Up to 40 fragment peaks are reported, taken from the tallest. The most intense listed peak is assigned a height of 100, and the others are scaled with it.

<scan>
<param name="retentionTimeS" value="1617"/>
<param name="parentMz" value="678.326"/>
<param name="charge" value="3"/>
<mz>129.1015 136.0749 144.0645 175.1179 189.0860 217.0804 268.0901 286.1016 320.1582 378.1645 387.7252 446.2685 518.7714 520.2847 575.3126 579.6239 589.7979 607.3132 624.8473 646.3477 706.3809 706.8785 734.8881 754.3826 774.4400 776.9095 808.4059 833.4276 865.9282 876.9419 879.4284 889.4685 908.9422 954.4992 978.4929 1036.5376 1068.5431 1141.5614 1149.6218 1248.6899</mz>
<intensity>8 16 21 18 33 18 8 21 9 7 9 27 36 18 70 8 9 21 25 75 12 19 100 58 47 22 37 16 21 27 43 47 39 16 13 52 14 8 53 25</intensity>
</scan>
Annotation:
- 175.1179: y(1) +R
- 446.2685: y(4) +TAV
- 575.3126: y(5) +E
- 646.3477: y(6) +A
- 774.4400: y(7) +K
- 387.7252: y(7)++
- 889.4685: y(8) +D
- 1036.5376: y(9) +F
- 518.7714: y(9)++
- 1149.6218: y(10) +L
- 1248.6899: y(11) +V
- 624.8473: y(11)++
- 706.3809: y(12)++ +Y
- 734.8881: y(13)++ +G
- 808.4059: y(14)++ +M[Oxidation]
- 908.9422: y(16)++ +SN
- 217.0804: b(2) +DT
- 876.9419: y(16)-CH4SO++
- 286.1016: b(3)-H2O
- 189.0860: a(2)
- 320.1582: int. GYV
- 136.0749: immonium Y
- 706.8785: y(12)++ isotope
Candidates:
1. DTSNM[Oxidation]GYVLFDKAETAVR [0.99]
Formula: C87H137N23O31S | Calculated monoisotopic mass: 2031.9572 Da | Matched intensity: 72% | Bonds covered: 13 of 17 | From protein: Polyadenylate-binding protein (SS50377_17927, V6LEA5) | Residues: 136-153 | Species: Spironucleus salmonicida | Observed mass: 2031.956 Da | Order not fixed by the main ion series: D1-T2, S3-N4, T15-V17
Probably mixed in: ASQNSIFSPTFR (2+, m/z 677.84): y(4) 520.2847, y(5) 607.3132, y(6) 754.3826, y(8) 954.4992, y(9) 1068.5431

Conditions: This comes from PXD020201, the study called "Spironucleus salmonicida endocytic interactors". The sample derives from Spironucleus salmonicida. Recorded for this sample: extract: native anti-HA co-immunoprecipitation eluate. Protein cleavage by trypsin. Mass spectrometer used: Orbitrap Fusion Lumos.